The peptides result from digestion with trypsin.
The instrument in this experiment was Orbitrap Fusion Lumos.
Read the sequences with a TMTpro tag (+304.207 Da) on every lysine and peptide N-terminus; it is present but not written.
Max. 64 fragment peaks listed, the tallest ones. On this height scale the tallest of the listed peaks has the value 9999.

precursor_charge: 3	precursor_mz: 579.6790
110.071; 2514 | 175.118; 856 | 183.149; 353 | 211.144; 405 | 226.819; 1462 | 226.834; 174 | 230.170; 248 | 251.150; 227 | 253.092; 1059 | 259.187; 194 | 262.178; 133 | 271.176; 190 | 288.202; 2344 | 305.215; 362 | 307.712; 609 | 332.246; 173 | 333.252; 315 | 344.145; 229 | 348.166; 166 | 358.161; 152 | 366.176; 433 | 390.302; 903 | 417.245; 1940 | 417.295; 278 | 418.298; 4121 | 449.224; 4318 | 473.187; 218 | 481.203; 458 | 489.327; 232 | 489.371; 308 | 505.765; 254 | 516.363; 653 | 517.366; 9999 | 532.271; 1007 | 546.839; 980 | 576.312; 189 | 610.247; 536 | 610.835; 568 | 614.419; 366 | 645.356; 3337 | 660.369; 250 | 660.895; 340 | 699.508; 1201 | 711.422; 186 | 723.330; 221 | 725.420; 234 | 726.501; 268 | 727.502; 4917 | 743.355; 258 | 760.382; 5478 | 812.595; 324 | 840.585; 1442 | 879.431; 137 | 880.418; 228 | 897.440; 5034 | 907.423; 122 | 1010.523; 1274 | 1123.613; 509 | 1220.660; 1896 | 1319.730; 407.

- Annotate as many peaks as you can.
  y1 175.118; y2 288.202; y3 417.245; y4 532.271; y5 645.356; y6 760.382; y7 897.440; y7^2+ 449.224; y8 1010.523; y8^2+ 505.765; y9 1123.613; y10 1220.660; y10^2+ 610.835; y11 1319.730; y11^2+ 660.369; b1 418.298; b2 517.366; b3 614.419; b4 727.502; b5 840.585; b6^2+ 489.327; b7^2+ 546.839; b9^2+ 660.895; b10^2+ 725.420; y2-NH3 271.176; y6-NH3 743.355; y7-H2O 879.431; y7-NH3 880.418; a1 390.302; a2 489.371; a4 699.508; a5 812.595; int PL-CO 183.149; int PL 211.144; int IH 251.150; int HD 253.092; int DID 344.145; int IDE 358.161; int IHD 366.176; int DIDE 473.187; int HDID 481.203; int PLIHD 576.312; imm H 110.071; cleaved tag 305.215

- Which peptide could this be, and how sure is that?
  IVPLIHDIDELR (99%)